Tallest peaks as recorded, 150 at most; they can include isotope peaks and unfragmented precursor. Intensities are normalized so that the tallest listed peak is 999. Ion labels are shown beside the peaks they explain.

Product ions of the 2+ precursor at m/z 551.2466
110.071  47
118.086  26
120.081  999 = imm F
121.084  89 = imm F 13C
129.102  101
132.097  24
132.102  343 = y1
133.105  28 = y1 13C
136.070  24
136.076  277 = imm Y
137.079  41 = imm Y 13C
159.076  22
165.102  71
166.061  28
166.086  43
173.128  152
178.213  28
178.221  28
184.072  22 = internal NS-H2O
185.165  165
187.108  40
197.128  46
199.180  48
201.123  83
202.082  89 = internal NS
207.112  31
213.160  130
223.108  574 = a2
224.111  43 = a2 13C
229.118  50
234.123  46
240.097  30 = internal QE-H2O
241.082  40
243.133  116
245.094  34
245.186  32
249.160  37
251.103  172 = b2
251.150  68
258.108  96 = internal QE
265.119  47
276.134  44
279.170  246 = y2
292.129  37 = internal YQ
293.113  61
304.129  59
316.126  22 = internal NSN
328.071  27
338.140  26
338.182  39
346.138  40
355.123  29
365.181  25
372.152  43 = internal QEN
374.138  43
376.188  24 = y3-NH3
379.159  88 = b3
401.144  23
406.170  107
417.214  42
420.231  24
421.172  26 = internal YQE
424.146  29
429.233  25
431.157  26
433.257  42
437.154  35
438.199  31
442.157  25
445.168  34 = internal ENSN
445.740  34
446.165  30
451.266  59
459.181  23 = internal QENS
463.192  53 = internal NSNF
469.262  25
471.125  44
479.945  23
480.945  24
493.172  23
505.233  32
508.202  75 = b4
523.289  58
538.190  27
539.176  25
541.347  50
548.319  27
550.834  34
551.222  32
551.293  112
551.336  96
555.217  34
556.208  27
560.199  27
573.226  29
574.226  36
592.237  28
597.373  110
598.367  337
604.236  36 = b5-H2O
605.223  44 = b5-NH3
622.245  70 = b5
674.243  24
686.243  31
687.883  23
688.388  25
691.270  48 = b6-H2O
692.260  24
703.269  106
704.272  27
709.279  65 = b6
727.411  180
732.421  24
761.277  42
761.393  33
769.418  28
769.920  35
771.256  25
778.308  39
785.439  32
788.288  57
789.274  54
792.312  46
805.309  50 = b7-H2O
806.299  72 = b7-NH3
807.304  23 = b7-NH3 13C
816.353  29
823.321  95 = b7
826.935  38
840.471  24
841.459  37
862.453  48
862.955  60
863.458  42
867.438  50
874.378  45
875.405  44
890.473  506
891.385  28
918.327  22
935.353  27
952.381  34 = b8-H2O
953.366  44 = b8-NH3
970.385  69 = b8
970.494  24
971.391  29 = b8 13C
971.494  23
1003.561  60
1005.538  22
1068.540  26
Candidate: SYQENSNFL
Match confidence: almost certain, 99%
Theoretical neutral mass: 1100.4775 Da; Share of listed intensity explained: 42%; From protein: Arylacetamide deacetylase (AADAC, P22760); Protein's organism: Homo sapiens; Neutral mass: 1100.479 Da; Residues whose order the peaks leave open: S1-Y2

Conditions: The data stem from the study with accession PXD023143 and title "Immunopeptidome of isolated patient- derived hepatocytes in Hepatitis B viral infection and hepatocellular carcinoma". Organism(s): Homo sapiens. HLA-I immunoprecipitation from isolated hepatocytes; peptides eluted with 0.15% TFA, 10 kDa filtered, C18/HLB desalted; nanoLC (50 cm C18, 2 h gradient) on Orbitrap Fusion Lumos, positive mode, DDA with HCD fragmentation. The sample: extract: HLA-I bound peptides (immunoprecipitation). The peptides were not produced by a protease digestion step. MS instrument: Orbitrap Fusion Lumos | fragmentation: HCD.